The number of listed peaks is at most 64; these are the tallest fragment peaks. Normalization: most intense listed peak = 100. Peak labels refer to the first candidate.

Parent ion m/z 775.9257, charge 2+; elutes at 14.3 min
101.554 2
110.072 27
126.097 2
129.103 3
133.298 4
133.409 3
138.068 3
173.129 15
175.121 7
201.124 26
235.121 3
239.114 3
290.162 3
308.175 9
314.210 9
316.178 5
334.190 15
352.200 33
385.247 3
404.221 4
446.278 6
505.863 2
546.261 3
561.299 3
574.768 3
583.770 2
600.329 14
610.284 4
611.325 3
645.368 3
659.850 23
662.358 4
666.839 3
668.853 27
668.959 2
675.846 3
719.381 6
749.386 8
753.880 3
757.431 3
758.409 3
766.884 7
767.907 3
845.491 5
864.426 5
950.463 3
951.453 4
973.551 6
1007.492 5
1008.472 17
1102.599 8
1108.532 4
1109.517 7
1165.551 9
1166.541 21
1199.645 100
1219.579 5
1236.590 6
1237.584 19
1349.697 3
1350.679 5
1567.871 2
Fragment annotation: 175.121 y1 +R; 645.368 y6; 845.491 y8 +TV; 973.551 y9 +Q; 1102.599 y10 +E; 1199.645 y11 +P; 600.329 y11 2+; 668.853 y12 2+ +H; 719.381 y13 2+ +T; 352.200 b3 +LTH; 659.850 y12-H2O 2+; 334.190 b3-H2O; 235.121 int(HP); 239.114 int(TH); 110.072 immonium H
Assignment: LTHPEQTVLQTAGR
Match confidence: secure, 99%
Runners-up: none in contention
Mods: none; Formula: C66H111N21O22; Theoretical neutral mass: 1549.8213 Da; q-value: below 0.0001; Protein match: DNA mismatch repair protein MutL (mutL, A0A8S0Y3C2); Location: 190-203; Species: Acididesulfobacillus acetoxydans; Neutral mass: 1549.837 Da; Order not shown by the fragments: T7-V8, L9-G13
Further peaks fit a co-eluting peptide: TVIAGTGSNSTDASIR (2+), giving 201.124 b2; 314.210 b3; 385.247 b4; 446.278 y4; 749.386 y7; 950.463 y9; 1108.532 y11; 1165.551 y12; 1236.590 y13

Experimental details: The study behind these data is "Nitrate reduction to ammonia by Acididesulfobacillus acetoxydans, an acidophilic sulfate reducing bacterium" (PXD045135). The sample was sourced from Acididesulfobacillus acetoxydans. Enzyme used for proteolysis: trypsin. Instrument: Orbitrap Exploris 480; fragmentation: HCD.